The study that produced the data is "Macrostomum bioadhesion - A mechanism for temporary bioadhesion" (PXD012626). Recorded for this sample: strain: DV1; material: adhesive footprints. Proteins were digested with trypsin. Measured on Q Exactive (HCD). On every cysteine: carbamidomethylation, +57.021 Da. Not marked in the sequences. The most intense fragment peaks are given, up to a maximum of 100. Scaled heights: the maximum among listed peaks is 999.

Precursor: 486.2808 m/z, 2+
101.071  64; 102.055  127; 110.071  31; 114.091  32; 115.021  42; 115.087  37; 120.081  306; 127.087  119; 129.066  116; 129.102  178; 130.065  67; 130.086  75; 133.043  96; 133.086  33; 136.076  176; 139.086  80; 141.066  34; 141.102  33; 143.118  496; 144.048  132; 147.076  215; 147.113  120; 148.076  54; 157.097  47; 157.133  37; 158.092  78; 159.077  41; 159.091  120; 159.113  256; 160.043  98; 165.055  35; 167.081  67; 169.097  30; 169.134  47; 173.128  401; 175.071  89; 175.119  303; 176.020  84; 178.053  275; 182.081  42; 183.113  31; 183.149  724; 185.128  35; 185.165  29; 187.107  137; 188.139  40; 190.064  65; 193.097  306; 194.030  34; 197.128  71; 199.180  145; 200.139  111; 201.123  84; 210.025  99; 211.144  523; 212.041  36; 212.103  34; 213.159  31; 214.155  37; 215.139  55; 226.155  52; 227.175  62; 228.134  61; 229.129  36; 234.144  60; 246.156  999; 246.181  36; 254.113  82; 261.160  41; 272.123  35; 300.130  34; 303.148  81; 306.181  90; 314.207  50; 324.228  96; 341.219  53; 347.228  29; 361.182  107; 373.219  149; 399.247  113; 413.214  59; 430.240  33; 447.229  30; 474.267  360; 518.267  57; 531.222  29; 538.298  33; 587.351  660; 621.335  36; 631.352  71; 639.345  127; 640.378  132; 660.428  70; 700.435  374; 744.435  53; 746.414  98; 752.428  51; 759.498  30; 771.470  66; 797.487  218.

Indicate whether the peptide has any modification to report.
Negative.

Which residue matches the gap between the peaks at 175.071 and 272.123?
The observed gap, 97.052, agrees with the residue mass of proline (P), 97.053.

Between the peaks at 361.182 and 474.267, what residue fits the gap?
The gap comes to 113.085. The residue that fits is leucine or isoleucine (L/I), residue mass 113.084.

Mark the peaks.
mz,ion
147.076,a2
158.092,y1-NH3
175.071,b2
175.119,y1
229.129,y2-NH3
246.156,y2
254.113,b3-H2O
272.123,b3
324.228,int PLI
361.182,y3
399.247,y7++
474.267,y4
587.351,y5
700.435,y6
797.487,y7

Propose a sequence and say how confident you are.
SSPLIIDAR - 0.99

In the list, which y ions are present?
y1, y2, y3, y4, y5, y6 and y7.

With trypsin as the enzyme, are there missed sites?
No missed sites.